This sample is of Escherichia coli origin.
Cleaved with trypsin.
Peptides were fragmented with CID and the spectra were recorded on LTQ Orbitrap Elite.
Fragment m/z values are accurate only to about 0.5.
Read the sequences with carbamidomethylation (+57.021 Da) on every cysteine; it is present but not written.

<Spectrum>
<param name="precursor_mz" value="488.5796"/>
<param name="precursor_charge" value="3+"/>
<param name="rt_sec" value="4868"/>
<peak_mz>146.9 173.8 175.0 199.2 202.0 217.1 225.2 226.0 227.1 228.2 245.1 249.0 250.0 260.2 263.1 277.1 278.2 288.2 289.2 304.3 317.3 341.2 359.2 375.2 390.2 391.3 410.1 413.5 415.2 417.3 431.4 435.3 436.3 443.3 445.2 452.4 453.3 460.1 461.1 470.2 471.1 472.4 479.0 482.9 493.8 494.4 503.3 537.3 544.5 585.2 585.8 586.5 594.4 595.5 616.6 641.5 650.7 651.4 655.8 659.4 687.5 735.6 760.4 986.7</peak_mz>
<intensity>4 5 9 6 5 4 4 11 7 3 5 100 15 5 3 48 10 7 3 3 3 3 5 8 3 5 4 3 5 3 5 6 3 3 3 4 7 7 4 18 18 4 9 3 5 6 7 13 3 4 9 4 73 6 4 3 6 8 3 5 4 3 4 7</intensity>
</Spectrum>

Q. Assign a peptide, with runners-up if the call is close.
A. YLNSPETDIFHK
Probability correct: 99%

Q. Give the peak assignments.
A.
249.0  a2
594.4  y10++
277.1  b2
537.3  y9++
585.8  y10-NH3++ or y10-H2O++
493.8  y8++
391.3  b3
760.4  y6
445.2  y7++

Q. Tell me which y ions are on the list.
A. y6, y7, y8, y9 and y10.

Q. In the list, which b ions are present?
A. b2 and b3.

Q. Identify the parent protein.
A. DNA primase (dnaG, P0ABS6), residues 230 to 241.

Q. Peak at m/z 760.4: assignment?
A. Ion: y6. m/z: 760.4. Corresponds to the last 6 residues (TDIFHK), charge 1+.